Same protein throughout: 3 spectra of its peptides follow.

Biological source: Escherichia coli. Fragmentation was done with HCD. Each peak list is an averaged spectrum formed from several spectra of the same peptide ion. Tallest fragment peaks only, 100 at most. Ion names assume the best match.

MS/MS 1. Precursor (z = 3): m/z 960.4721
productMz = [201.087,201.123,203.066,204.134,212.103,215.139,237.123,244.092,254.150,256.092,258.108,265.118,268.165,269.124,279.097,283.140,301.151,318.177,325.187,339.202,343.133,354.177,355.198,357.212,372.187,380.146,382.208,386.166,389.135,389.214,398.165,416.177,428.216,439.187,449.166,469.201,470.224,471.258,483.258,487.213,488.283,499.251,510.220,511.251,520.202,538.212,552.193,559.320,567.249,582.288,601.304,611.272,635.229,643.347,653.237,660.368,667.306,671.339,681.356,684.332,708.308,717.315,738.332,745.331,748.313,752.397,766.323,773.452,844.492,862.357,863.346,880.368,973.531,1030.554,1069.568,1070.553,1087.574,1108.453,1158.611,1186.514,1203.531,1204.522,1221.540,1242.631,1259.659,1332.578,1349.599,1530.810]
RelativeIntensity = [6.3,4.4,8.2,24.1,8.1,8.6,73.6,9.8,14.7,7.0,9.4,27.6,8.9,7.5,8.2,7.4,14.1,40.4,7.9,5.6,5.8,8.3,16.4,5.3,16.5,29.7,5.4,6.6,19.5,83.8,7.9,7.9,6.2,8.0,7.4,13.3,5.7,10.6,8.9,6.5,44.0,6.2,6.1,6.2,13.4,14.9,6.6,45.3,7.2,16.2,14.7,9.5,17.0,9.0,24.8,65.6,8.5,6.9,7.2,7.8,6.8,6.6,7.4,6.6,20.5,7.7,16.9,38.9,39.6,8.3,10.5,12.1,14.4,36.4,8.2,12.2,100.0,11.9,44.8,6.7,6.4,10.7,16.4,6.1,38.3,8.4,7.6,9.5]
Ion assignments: 204.134 y2 +GK | 318.177 y3 +N | 389.214 y4 +A | 488.283 y5 +V | 559.320 y6 +A | 660.368 y7 +T | 773.452 y8 +L | 844.492 y9 +A | 973.531 y10 +E | 1030.554 y11 +G | 1087.574 y12 +G | 1158.611 y13 +A | 1259.659 y14 +T | 1530.810 y17 +TGL | 265.118 b2 +TY | 380.146 b3 +D | 538.212 b5 +SA | 653.237 b6 +D | 766.323 b7 +L | 880.368 b8 +N | 1108.453 b11 +GGN | 1221.540 b12 +L | 1349.599 b13 +Q | 301.151 y3-NH3 | 372.187 y4-NH3 | 471.258 y5-NH3 | 643.347 y7-NH3 | 1069.568 y12-H2O | 1070.553 y12-NH3 | 1242.631 y14-NH3 | 449.166 b4-H2O | 520.202 b5-H2O | 635.229 b6-H2O | 748.313 b7-H2O | 862.357 b8-H2O | 863.346 b8-NH3 | 1203.531 b12-H2O | 1204.522 b12-NH3 | 1332.578 b13-NH3 | 237.123 a2 | 510.220 a5 | 738.332 a7 | 201.087 int(EA) | 203.066 int(DS) | 215.139 int(LT) | 244.092 int(GGE) | 258.108 int(GEA) | 279.097 int(YD) | 343.133 int(NGGN) | 357.212 int(ALTA) | 389.135 int(DSAD)
Peptide call: TYDSADLNGGNLQTGLTAGGEALTAVANGK
Confidence: very strong, 99%

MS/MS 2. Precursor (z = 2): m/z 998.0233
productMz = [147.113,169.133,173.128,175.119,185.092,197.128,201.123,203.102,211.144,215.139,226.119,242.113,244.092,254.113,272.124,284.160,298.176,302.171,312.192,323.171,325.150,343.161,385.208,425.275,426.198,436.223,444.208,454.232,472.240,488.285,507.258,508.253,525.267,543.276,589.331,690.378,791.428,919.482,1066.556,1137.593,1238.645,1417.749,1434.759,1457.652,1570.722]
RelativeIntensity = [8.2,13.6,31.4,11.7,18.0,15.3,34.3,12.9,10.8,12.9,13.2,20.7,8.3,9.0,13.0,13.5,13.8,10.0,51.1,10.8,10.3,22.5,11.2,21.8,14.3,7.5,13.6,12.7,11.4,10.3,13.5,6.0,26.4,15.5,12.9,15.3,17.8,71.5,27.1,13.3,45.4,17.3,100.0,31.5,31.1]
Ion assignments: 147.113 y1 +K | 488.285 y4 +NNI | 589.331 y5 +T | 690.378 y6 +T | 791.428 y7 +T | 919.482 y9 +GA | 1066.556 y10 +F | 1137.593 y11 +A | 1238.645 y12 +T | 1434.759 y14 +PV | 201.123 b2 +TV | 302.171 b3 +T | 525.267 y10-NH3++ | 1417.749 y14-NH3 | 284.160 b3-H2O | 385.208 b4-H2O | 472.240 b5-H2O | 543.276 b6-H2O | 173.128 a2 | 169.133 int(PV-CO) | 185.092 int(TT-H2O) | 197.128 int(PV) | 203.102 int(TT) | 298.176 int(PVT)
Peptide call: TVTTSAPVTAFGATTTNNIK
Confidence: very strong, 99%

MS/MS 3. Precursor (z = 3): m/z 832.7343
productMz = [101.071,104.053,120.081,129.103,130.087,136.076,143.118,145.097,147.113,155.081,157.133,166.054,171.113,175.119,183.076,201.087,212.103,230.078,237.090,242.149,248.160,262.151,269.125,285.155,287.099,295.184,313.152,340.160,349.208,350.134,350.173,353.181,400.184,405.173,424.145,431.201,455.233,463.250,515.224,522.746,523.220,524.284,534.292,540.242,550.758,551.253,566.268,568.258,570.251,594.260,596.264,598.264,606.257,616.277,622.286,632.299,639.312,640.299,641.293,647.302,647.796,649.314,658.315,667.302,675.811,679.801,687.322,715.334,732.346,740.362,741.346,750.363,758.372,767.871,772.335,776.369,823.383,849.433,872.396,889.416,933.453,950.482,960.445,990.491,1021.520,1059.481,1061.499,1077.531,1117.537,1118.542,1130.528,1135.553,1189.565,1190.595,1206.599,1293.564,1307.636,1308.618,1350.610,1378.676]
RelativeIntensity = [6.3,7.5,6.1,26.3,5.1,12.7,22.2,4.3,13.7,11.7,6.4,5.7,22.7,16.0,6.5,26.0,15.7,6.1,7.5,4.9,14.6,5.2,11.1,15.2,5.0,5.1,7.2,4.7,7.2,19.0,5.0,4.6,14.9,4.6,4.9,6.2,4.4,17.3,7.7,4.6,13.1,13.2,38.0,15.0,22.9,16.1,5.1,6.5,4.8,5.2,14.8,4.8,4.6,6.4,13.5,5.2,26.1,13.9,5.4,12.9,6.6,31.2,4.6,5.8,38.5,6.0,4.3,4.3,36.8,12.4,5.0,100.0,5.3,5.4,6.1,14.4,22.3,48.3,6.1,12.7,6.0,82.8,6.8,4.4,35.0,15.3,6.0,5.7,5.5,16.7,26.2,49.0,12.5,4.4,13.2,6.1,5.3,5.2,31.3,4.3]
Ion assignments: 147.113 y1 +K | 248.160 y2 +T | 349.208 y3 +T | 463.250 y4 +N | 534.292 y5 +A | 649.314 y6 +D | 750.363 y7 +T | 849.433 y8 +V | 950.482 y9 +T | 1021.520 y10 +A | 1135.553 y11 +N | 1206.599 y12 +A | 1307.636 y13 +T | 1378.676 y14 +A | 171.113 b2 +VA | 285.155 b3 +N | 400.184 b4 +D | 758.372 b8 | 889.416 b9 +M | 960.445 b10 +A | 1061.499 b11 +T | 1118.542 b12 +G | 1189.565 b13 +A | 129.103 y1-H2O | 130.087 y1-NH3 | 632.299 y6-NH3 | 732.346 y7-H2O | 933.453 y9-NH3 | 1117.537 y11-H2O | 540.242 b6-H2O | 639.312 b7-H2O | 640.299 b7-NH3 | 740.362 b8-H2O | 741.346 b8-NH3 | 872.396 b9-NH3 | 143.118 a2 | 230.078 int(ND) | 287.099 int(NDG) | 104.053 M immonium | 641.293 b7-NH3 M+1 | 1308.618 y13 M+1
Peptide call: VANDGTVTMATGATANATVTDANTTK
Confidence: very strong, 99%

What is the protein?
Flagellin (fliC, P04949).

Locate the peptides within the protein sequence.
TVTTSAPVTAFGATTTNNIK (180-199), VANDGTVTMATGATANATVTDANTTK (250-275), TYDSADLNGGNLQTGLTAGGEALTAVANGK (377-406).

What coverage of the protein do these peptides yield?
76 of its 498 residues (15%).